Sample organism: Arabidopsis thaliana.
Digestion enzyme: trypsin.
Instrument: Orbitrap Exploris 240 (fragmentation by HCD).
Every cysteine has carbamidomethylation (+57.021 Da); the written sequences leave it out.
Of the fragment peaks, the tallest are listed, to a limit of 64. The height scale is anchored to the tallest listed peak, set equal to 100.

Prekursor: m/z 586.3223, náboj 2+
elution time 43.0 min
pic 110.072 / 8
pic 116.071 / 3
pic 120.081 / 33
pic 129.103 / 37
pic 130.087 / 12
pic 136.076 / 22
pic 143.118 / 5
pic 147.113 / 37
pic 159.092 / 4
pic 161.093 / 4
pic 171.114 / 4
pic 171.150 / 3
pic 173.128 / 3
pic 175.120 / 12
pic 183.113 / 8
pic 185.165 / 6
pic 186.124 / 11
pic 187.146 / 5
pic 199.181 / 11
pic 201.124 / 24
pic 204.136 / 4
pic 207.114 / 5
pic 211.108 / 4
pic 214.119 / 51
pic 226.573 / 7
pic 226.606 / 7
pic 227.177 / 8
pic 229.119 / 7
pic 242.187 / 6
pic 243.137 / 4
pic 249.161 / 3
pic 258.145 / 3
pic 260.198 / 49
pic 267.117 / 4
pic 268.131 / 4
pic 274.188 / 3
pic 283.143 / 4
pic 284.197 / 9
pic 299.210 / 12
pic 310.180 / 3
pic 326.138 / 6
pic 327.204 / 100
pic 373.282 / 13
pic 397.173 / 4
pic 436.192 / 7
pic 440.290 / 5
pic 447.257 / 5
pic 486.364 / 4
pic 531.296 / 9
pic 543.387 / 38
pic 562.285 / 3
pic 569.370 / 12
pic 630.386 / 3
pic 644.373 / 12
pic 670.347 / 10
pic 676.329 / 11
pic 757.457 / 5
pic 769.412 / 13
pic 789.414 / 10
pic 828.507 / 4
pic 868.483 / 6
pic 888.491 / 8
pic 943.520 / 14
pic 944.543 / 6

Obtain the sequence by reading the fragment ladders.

For the precursor at m/z 586.3223 in charge state 2+, the neutral mass is 1170.630 Da.

Beginning at water plus a proton (19.018), read the y ions from the C-terminus:
y1 175.120: +156.102 = R
y2 274.188: +99.068 = V
y4 531.296: +257.108 = perhaps A + W, or E + Q (order unknown)
y5 644.373: +113.077 = L/I
y6 757.457: +113.084 = L/I
y7 828.507: +71.050 = A
y8 943.520: +115.013 = D
Difference between MH+ and the last y ion: 228.12 = perhaps D + L/I, or E + V (order unknown)

b series, read from the N-terminus, beginning at a proton (1.007):
b2 229.119: +228.112 = perhaps D + L/I, or E + V, or M + P (order unknown)
b? 769.412: +540.293 = a gap (residues unknown)
Step from the last b ion to MH+ less water: 384.21 = a gap (residues unknown)

From b 769.412, y 531.296 and the neutral mass: 128.06 = Q
From b 769.412, y 274.188 and the neutral mass: 129.04 = E

The steps fix {228.112}DALLQEVR, where a mass stands for residues that they leave open. Read L as L or I.

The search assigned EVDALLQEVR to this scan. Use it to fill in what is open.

EV weighs 228.111, for the gap of 228.112.
Peptide mass: 1170.624 Da (calculated).

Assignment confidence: 0.99
Explained peaks: 175.120 = y1, 201.124 = a2, 211.108 = b2-H2O, 229.119 = b2, 274.188 = y2, 326.138 = b3-H2O, 397.173 = b4-H2O, 531.296 = y4, 644.373 = y5, 757.457 = y6, 769.412 = b7, 828.507 = y7, 943.520 = y8
Probably mixed in: KDSPLEVVVLNDSGGVK (3+), giving 147.113 = y1, 447.257 = y5, 562.285 = y6, 670.347 = b6, 676.329 = y7, 789.414 = y8, 868.483 = b8